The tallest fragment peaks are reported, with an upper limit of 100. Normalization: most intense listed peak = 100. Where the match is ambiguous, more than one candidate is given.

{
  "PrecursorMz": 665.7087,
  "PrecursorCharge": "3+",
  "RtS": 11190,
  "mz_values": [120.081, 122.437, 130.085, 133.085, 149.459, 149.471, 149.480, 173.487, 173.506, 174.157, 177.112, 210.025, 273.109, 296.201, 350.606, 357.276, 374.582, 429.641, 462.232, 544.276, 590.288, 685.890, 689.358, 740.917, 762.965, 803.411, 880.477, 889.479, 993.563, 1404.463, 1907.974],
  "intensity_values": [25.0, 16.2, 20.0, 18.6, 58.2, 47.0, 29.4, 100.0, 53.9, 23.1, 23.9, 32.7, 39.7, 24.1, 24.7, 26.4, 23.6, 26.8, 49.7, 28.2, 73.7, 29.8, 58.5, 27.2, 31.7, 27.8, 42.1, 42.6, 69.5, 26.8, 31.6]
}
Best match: LPLAVQEELLSLVQEASR
Estimated confidence: 0.90
Could also be: none
PTMs: none
Elemental formula: C88H151N23O29
Monoisotopic mass: 1994.1048 Da
Explained intensity: 29%
Bond coverage: 6 of 17
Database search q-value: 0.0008
Protein match: Protein KHNYN (Khnyn, Q80U38)
Neutral mass: 1994.104 Da
Ions assigned:
- 462.23: y4
- 590.29: y5
- 689.36: y6
- 880.48: b8
- 889.48: y8
- 993.56: b9

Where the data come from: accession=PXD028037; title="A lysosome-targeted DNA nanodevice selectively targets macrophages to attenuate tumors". Taxon: Mus musculus. enzyme=trypsin. Note that the data were acquired on Orbitrap Fusion Lumos with HCD fragmentation.